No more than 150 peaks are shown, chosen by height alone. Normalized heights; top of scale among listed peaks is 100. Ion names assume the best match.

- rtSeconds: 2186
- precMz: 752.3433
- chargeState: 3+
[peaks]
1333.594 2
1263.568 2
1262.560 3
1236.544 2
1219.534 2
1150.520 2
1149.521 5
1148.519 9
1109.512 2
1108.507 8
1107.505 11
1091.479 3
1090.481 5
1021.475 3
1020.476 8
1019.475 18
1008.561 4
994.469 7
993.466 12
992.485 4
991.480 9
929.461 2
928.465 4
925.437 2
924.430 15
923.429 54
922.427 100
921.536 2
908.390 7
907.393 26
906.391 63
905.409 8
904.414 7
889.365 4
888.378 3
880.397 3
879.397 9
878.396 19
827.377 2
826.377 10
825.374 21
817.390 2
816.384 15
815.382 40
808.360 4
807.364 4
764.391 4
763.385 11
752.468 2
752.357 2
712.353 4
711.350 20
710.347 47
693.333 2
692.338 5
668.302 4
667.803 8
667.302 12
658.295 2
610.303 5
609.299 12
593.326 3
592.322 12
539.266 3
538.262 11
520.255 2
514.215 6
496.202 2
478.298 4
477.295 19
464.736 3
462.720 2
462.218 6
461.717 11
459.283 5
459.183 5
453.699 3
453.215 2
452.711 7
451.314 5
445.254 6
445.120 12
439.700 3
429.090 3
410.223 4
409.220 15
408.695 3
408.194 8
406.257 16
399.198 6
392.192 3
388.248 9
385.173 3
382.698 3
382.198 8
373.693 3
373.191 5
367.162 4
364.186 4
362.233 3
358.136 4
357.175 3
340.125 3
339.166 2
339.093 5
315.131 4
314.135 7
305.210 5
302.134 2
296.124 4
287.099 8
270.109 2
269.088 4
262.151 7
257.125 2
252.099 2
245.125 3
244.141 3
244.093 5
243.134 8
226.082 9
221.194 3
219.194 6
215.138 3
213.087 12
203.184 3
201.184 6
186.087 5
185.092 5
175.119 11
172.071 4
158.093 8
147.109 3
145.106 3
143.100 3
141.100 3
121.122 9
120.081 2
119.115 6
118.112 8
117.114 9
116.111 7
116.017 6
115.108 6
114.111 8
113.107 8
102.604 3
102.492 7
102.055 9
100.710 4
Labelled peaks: 922.427 [y8], 906.391 [b6], 923.429 [y8+i], 710.347 [y6], 907.393 [b6+i], 825.374 [y7], 711.350 [y6+i], 878.396 [a6], 477.295 [b2], 1019.475 [b7], 406.257 [b1], 409.220 [y3], 924.430 [y8+2i], 609.299 [y5], 592.322 [b3], 993.466 [y9], 213.087 [int(PD)], 461.717 [y8^2], 538.262 [y4], 175.119 [y1], 1107.505 [y10], 826.377 [y7+i], 117.114 [reporter ion], 1148.519 [b8], 226.082 [int(EN-18)], 991.480 [a7], 879.397 [a6+i], 102.055 [imm E], 121.122 [reporter ion], 1020.476 [b7+i], 243.134 [int(LE)], 158.093 [y1-17], 118.112 [reporter ion], 1108.507 [y10+i], 905.409 [y8-18+i], 114.111 [reporter ion], 113.107 [reporter ion], 908.390 [b6+2i], 904.414 [y8-18], 116.111 [reporter ion], 314.135 [int(PDT)], 994.469 [y9+i], 262.151 [y2], 452.711 [y8-18^2], 119.115 [reporter ion], 115.108 [reporter ion], 462.218 [y8^2+i], 514.215 [int(PDTAE)], 305.210 [cleaved tag], 459.283 [b2-18], 1090.481 [y10-17], 244.093 [int(EN)], 185.092 [int(PD-28)], 186.087 [int(NA)], 1149.521 [b8+i], 692.338 [y6-18], 610.303 [y5+i], 992.485 [a7+i], 807.364 [y7-18], 712.353 [y6+2i], 410.223 [y3+i], 478.298 [b2+i], 296.124 [int(PDT-18)], 808.360 [y7-18+i], 315.131 [int(ENA)], 888.378 [b6-18], 357.175 [int(LEN)], 392.192 [y3-17], 245.125 [y2-17], 1262.560 [b9], 539.266 [y4+i], 385.173 [int(APDT)], 1091.479 [y10-17+i], 593.326 [b3+i], 244.141 [y2-18], 1021.475 [b7+2i], 880.397 [a6+2i], 215.138 [int(LE-28)], 453.215 [y8-18^2+i], 302.134 [int(TAE)], 1333.594 [b10], 339.166 [int(LEN-18)], 925.437 [y8+3i], 1150.520 [b8+2i], 693.333 [y6-18+i], 1109.512 [y10+2i], 462.720 [y8^2+2i], 1263.568 [b9+i], 520.255 [y4-18], 827.377 [y7+2i], 1236.544 [y11]
Candidate peptides:
1) [+304.2054]-TADD[-18.0106]GC[+57.0215]LENAPDTAEFSR | 0.85
Modifications: an iTRAQ 8-plex tag on the N-terminus, dehydration on D4 and carbamidomethylation on C6 | Elemental formula: C86[13C]7H143N26[15N]O36S | Mass error: -1.5 ppm | Intensity explained: 74% | Backbone bonds with an ion: 15 of 17 | Protein: Neuroendocrine protein 7B2 (Scg5, P27682) | Precursor neutral mass: 2254.008 Da | Residues the ladder does not order: D4-C6

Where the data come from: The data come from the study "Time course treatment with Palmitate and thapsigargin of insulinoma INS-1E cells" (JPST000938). Organism: Rattus rattus. The sample: material: INS-1E insulinoma cells; strain: INS-1E. Digested with trypsin. The spectra come from LTQ Orbitrap Velos, and fragmentation was by HCD.